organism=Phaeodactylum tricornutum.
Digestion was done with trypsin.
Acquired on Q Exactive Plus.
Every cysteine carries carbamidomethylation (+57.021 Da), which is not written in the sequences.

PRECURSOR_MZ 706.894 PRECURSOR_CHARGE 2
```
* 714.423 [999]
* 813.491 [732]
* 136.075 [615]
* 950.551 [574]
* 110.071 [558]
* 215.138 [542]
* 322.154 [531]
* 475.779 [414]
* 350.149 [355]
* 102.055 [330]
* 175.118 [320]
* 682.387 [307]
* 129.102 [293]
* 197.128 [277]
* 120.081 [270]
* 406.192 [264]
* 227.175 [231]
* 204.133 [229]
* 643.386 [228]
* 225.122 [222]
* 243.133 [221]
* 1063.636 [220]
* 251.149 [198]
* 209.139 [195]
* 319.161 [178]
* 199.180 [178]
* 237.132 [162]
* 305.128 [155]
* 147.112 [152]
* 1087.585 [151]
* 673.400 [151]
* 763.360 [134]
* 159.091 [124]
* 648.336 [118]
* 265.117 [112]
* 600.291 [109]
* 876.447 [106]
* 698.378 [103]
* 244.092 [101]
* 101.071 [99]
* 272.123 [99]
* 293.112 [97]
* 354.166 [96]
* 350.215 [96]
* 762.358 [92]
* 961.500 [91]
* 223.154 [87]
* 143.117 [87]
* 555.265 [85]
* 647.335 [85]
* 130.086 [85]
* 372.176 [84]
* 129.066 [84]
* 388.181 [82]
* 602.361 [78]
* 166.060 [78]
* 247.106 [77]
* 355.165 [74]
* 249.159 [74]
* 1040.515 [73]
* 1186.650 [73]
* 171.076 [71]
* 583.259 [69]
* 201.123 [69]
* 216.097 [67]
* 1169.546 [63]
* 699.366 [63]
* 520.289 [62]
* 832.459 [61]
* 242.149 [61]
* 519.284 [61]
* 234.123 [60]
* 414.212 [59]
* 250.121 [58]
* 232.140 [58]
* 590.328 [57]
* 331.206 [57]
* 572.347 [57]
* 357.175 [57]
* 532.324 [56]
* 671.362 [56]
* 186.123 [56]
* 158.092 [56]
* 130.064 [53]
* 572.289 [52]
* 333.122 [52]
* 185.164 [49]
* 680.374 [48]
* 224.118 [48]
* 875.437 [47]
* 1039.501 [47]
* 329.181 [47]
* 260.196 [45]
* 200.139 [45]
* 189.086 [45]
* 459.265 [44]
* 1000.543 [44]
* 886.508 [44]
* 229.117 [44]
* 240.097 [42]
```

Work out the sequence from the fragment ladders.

Taking the precursor at m/z 706.894 with its charge of 2+, we get a neutral mass of 1411.773 Da.

Stepping through the y ions from the C-terminus, beginning from water plus a proton (19.018):
y1 175.118: +156.100 = R
y(n) 331.206: +156.088 = a gap (could be R, or G + V, in either order)
y(n) 459.265: +128.059 = Q
y(n) 572.347: +113.082 = L/I
y(n) 643.386: +71.039 = A
y(n) 714.423: +71.037 = A
y(n) 813.491: +99.068 = V
y(n) 950.551: +137.060 = H
y(n) 1063.636: +113.085 = L/I
Intact peptide (MH+) less the final y ion: 349.14 = a gap (could be W + Y, in either order)

The b ions, taken from the N-terminus, build up from a proton (1.007):
b2 350.149: +349.142 = a gap (could be W + Y, in either order)
b4 600.291: +250.142 = a gap (could be H + L/I, in either order)
b5 699.366: +99.075 = V

What the steps support is <gap 349.142>LHVAALQ<gap 156.088>R; they leave the rest open. Leu and Ile weigh the same, so both are written L.

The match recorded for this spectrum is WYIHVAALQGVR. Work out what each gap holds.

349.142 = WY (calculated 349.143)
156.088 = GV (calculated 156.090)
The whole peptide comes to 1411.772 Da, against 1411.773 measured.

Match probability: 0.99
Annotated peaks: 101.071: imm. Q, 110.071: imm. H, 136.075: imm. Y, 158.092: y1-NH3+, 159.091: imm. W, 175.118: y1+, 209.139: internal HV-CO, 223.154: internal IH-CO, 237.132: internal HV, 242.149: internal LQ, 251.149: internal IH, 322.154: a2+, 331.206: y3+, 350.149: b2+, 350.215: internal IHV, 414.212: internal YIH, 459.265: y4+, 475.779: y9++, 532.324: y10++, 572.347: y5+, 600.291: b4+, 643.386: y6+, 671.362: a5+, 698.378: prec-NH3++, 699.366: b5+, 714.423: y7+, 813.491: y8+, 950.551: y9+, 1063.636: y10+